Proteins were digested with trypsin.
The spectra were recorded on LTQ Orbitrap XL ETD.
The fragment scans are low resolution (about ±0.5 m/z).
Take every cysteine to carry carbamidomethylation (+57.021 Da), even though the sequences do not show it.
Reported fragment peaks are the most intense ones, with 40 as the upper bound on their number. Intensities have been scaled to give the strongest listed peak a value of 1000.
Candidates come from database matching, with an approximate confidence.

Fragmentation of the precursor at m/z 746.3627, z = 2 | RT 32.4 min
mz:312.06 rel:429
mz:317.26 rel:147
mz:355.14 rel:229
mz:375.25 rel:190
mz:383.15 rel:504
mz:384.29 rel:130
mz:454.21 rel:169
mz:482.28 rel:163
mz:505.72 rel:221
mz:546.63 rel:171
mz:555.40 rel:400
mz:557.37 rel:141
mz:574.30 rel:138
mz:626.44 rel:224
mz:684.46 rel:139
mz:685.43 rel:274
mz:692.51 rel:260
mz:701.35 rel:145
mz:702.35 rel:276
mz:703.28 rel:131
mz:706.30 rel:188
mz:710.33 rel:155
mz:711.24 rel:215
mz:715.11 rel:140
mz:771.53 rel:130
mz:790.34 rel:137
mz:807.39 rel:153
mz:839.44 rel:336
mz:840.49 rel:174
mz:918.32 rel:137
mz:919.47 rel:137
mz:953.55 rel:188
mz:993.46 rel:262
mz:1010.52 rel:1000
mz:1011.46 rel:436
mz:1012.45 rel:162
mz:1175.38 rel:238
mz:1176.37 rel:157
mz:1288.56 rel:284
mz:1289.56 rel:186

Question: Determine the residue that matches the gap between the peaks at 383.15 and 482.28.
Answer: For a gap of 99.13, the match is valine (V), with residue mass 99.07.

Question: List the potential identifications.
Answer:
1. [Gln->pyro-Glu]-QEAAVGNHQQELGK, 99%

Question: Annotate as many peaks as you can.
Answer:
312.06: b3
317.26: y3
355.14: a4
383.15: b4
384.29: b4 isotope
454.21: a5
482.28: b5
505.72: y9++
555.40: y10++
557.37: y5-NH3
574.30: y5
626.44: y12++
684.46: y6-H2O
685.43: y6-NH3
702.35: y6
703.28: y6 isotope
790.34: b8
839.44: y7
840.49: y7 isotope
918.32: b9
953.55: y8
993.46: y9-NH3
1010.52: y9
1011.46: y9 isotope
1175.38: b11
1176.37: b11 isotope
1288.56: b12
1289.56: b12 isotope

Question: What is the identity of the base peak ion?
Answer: The peak at m/z 1010.52 belongs to y9, i.e. the last 9 residues (GNHQQELGK), charge 1+.